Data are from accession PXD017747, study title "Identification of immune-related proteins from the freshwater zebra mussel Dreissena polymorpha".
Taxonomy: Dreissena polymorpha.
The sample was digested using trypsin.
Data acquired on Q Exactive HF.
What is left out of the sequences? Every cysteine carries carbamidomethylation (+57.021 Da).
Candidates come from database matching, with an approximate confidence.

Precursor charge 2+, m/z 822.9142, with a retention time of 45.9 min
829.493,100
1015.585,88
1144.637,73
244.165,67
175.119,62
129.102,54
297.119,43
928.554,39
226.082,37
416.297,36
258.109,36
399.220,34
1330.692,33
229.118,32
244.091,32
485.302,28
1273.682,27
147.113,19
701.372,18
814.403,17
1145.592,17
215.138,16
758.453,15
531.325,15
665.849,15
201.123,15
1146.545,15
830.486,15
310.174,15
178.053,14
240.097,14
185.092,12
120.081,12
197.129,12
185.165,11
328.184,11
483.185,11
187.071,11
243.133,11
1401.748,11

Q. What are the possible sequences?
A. ENAGEESVANLDKLR
Estimated probability: 99%

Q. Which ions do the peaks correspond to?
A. y(1) = 175.12, internal GE = 187.07, internal LD-CO = 201.12, b(2)-H2O = 226.08, internal LD = 229.12, internal AGE-H2O = 240.10, b(2) = 244.09, internal AGE = 258.11, b(3)-H2O = 297.12, y(3) = 416.30, b(5)-H2O = 483.19, y(4) = 531.33, y(12)^2 = 665.85, y(13)^2 = 701.37, y(6) = 758.45, p-NH3^2 = 814.40, y(7) = 829.49, y(8) = 928.55, y(9) = 1015.59, y(10) = 1144.64, y(11) = 1273.68, y(12) = 1330.69, y(13) = 1401.75

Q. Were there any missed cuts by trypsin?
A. 1: after K13.

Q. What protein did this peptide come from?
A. succinate dehydrogenase (DPMN_021450, A0A9D4NM66), residues 79 to 93.

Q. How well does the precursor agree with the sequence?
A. Theoretical m/z 822.9130; mass error +1.4 ppm.